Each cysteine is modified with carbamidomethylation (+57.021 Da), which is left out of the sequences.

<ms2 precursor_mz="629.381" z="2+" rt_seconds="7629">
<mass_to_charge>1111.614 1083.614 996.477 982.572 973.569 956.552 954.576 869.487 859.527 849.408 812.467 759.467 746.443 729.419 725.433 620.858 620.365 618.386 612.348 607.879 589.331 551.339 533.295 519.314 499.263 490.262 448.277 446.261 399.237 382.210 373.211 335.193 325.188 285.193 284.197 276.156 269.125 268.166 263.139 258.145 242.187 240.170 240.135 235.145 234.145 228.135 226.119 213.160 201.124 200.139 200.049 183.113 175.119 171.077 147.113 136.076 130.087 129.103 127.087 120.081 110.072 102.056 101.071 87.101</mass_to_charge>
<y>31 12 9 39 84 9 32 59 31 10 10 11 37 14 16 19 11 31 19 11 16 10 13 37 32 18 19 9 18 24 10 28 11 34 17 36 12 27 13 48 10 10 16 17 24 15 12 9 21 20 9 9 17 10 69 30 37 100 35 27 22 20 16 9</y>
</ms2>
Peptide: (+43.01)-IKNLQVALTSK [secure]
Chemical formula: C55H100N16O17
Calculated monoisotopic mass: 1256.7452 Da
Bond coverage: 10 of 10
Taxon: Homo sapiens
Matched peaks:
101.071 Imm-Q
129.103 a1
130.087 y1-NH3
147.113 y1
200.139 internal NL-CO
228.135 internal NL
234.145 y2
268.166 b2-NH3
284.197 internal VAL
285.193 b2
335.193 y3
373.211 internal ALTS
382.210 b3-NH3
399.237 b3
448.277 y4
519.314 y5
551.339 y10^2+
618.386 y6
729.419 y7-NH3
746.443 y7
859.527 y8
973.569 y9

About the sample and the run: organism=Homo sapiens. SDS lysis, acetone precipitation, LysC/trypsin digestion, C18 StageTip desalting; single-run 250 min nanoLC gradient on Q Exactive / Q Exactive HF, top-5 HCD, Orbitrap. Digest: trypsin. The spectra were recorded with HCD fragmentation.